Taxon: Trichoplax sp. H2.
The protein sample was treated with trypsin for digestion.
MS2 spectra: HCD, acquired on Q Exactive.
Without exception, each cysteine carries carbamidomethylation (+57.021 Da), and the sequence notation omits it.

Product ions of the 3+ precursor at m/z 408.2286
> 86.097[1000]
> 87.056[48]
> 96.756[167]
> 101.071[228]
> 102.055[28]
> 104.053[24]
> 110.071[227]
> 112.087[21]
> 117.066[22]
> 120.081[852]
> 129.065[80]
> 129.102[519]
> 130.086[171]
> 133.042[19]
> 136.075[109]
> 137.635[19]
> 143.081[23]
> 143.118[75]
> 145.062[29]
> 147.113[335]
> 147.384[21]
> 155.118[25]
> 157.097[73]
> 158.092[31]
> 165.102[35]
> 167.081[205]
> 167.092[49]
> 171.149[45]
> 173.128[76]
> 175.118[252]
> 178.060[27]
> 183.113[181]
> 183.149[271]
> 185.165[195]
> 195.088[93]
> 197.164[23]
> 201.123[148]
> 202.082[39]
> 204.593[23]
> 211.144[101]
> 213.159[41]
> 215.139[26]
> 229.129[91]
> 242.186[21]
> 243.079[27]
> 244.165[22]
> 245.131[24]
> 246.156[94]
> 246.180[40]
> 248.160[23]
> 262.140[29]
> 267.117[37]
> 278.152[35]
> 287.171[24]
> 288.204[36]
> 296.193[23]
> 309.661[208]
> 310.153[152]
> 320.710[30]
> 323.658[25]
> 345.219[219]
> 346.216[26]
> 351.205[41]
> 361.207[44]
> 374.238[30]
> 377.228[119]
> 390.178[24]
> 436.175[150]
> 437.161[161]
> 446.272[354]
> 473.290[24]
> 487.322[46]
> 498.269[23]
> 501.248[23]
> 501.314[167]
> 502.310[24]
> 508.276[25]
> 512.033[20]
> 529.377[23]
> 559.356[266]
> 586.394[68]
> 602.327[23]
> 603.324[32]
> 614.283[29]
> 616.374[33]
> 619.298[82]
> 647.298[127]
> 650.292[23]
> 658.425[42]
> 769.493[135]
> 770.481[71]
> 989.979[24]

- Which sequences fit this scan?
  QMGHPIITVAR, probability 99%

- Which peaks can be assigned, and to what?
  86.097 -> immonium L/I | 446.272 -> y4 | 559.356 -> y5 | 175.118 -> y1 | 101.071 -> a1 | 110.071 -> immonium H | 437.161 -> b4-NH3 | 436.175 -> b4-H2O | 769.493 -> y7 | 647.298 -> b6-NH3 | 246.156 -> y2 | 229.129 -> y2-NH3 | 267.117 -> b5-H2O++ | 158.092 -> y1-NH3 | 243.079 -> b2-NH3 | 323.658 -> b6-H2O++ | 104.053 -> immonium M | 112.087 -> immonium R-NH3

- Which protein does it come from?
  glutamyl aminopeptidase (TRIADDRAFT_63839, B3RUZ0, Trichoplax adhaerens), residues 534 to 544.

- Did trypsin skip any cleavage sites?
  None present.

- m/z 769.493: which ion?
  m/z 769.493 is assigned as y7, that is, the last 7 residues (PIITVAR), charge 1+.